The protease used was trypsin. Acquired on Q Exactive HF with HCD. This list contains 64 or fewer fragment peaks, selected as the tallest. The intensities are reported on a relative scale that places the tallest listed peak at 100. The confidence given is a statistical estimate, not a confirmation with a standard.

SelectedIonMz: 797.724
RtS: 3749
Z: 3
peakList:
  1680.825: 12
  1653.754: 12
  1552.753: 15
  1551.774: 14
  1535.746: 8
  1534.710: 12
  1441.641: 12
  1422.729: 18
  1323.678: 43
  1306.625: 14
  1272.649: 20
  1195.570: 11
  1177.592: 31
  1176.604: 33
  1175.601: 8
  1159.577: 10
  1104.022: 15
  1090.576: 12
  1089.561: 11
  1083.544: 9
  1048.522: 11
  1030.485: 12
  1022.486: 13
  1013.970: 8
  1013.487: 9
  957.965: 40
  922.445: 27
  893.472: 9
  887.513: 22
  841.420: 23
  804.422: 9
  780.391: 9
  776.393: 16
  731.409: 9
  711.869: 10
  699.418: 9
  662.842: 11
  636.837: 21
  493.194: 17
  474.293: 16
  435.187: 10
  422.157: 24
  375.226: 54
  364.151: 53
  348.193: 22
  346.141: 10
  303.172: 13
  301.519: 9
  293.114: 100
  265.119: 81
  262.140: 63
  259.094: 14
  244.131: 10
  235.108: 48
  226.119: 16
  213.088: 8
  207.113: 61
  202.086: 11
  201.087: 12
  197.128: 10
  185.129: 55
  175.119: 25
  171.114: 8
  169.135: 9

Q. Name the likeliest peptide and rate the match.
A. {"LAYEAYEEVFSSDRWAVLDK": 0.99}

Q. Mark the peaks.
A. int(AV) (171.114); b2 (185.129); int(EA) (201.087); int(AY-CO) (207.113); int(AY) (235.108); y2-H2O (244.131); int(EE) (259.094); y2 (262.140); int(YE-CO) (265.119); int(YE) (293.114); int(AYE-H2O) (346.141); b3 (348.193); int(AYE) (364.151); y3 (375.226); int(YEE) (422.157); int(AYEA) (435.187); y4 (474.293); int(EAYE) (493.194); y12 2+ (711.869); y6 (731.409); y13 2+ (776.393); y7 (887.513); y15 2+ (922.445); y16 2+ (957.965); y17-H2O 2+ (1013.487); y17-NH3 2+ (1013.970); y17 2+ (1022.486); y9 (1089.561); y18 2+ (1104.022); y10-NH3 (1159.577); y10 (1176.604); y11-NH3 (1306.625); y11 (1323.678); y12 (1422.729); y13 (1551.774); y14 (1680.825)